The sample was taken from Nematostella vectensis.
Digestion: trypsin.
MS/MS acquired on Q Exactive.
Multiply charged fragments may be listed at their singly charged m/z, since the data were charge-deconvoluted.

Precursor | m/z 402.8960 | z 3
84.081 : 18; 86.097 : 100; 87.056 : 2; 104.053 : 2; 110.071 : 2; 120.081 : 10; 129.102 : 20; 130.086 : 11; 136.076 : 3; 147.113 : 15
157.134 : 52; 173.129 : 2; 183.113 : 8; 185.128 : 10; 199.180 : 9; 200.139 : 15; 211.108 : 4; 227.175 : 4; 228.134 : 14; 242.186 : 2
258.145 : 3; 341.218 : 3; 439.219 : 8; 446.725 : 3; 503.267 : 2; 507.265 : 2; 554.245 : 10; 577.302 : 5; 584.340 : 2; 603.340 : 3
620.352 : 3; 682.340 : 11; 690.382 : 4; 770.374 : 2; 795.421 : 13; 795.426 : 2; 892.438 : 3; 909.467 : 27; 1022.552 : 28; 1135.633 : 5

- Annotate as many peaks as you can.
  147.113: y1
439.219: y3
554.245: y4
682.340: y5
795.426: y6
909.467: y7
1022.552: y8
1135.633: y9
185.128: b2
129.102: y1-H2O
130.086: y1-NH3
258.145: y2-H2O
211.108: y3-H2O^2
892.438: y7-NH3
446.725: y7-NH3^2
503.267: y8-NH3^2
157.134: a2
199.180: int LL-CO
200.139: int LN-CO
227.175: int LL
228.134: int LN
242.186: int LK
341.218: int LLN
84.081: immonium K-NH3
86.097: immonium L/I
87.056: immonium N
136.076: immonium Y

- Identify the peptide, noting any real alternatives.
  * ALLNLKDYEK [99%]

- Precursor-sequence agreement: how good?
  By calculation the m/z is 402.8958, which means an error of +0.5 ppm.